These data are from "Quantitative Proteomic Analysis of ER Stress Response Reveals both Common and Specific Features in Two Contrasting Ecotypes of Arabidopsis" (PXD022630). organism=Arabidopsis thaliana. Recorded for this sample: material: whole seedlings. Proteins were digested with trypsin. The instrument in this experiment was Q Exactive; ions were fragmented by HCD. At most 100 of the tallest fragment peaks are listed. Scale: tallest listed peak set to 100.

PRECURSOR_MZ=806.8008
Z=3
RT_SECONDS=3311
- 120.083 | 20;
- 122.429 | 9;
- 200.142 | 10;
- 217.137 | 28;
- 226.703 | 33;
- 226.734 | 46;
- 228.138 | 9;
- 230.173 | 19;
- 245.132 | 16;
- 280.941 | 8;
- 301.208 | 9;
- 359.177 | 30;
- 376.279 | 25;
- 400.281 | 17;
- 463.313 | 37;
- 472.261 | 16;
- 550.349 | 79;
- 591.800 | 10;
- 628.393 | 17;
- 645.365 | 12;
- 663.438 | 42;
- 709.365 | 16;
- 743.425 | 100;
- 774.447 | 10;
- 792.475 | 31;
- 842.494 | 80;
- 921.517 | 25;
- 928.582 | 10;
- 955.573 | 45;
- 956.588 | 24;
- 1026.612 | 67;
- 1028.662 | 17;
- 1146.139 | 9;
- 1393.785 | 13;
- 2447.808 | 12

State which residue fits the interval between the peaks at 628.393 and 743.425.
Peak-to-peak difference 115.032; matches aspartate (D), residue mass 115.027.

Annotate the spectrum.
376.279,y1 +K[TMT6plex]
463.313,y2 +S
550.349,y3 +S
663.438,y4 +I
792.475,y5 +E
921.517,y6 +E
301.208,b1 +[TMT6plex]-A
400.281,b2 +V
628.393,b4 +ID
743.425,b5 +D
842.494,b6 +V
955.573,b7 +L
1026.612,b8 +A
200.142,internal-NL-CO
217.137,internal-PF-CO
228.138,internal-NL
245.132,internal-PF
359.177,internal-PFN
472.261,internal-PFNL
120.083,imm F
230.173,cleaved tag
956.588,b7 isotope

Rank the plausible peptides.
- [TMT6plex]-AVIDDVLAPFNLEEISSK[TMT6plex], secure, 99%

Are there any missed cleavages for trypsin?
Missed cleavages: none.

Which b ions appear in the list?
b1, b2, b4, b5, b6, b7 and b8.

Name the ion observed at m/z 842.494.
m/z 842.494 is labelled b6, which refers to the first 6 residues (AVIDDV), charge 1+.